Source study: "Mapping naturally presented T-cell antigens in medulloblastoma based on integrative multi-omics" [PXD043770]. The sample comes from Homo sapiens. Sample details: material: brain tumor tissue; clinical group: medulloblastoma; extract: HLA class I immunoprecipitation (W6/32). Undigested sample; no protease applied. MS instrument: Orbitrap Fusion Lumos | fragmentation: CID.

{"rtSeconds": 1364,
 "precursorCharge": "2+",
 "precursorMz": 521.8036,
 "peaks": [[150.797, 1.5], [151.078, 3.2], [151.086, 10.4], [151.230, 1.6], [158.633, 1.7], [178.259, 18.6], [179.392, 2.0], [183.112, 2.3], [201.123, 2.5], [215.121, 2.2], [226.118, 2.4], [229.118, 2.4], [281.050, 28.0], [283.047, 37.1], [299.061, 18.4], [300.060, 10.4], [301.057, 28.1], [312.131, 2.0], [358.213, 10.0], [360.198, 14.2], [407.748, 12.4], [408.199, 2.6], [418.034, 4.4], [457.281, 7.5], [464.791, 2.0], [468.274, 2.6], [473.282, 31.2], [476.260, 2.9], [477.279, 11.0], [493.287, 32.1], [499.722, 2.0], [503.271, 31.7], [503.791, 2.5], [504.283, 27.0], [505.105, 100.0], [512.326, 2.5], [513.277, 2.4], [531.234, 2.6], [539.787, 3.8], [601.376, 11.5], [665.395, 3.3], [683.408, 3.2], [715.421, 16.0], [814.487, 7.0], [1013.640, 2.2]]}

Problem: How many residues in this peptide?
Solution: 9 amino acid residues.

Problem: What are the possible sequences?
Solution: EVVNKINRA
Conf.: secure, 99%

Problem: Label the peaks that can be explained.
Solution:
ion	m/z
y3	360.198
y4	473.282
y5	601.376
y6	715.421
y6++	358.213
y7	814.487
y7++	407.748
y8++	457.281
b2	229.118
b6	683.408
b8++	477.279
b6-H2O	665.395
b8-H2O++	468.274
a2	201.123
int(KINR)	512.326

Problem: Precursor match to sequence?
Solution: m/z (calc) = 521.8038; error = -0.4 ppm.

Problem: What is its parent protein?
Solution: Unconventional myosin-Ib (MYO1B, O43795), residues 991 to 999.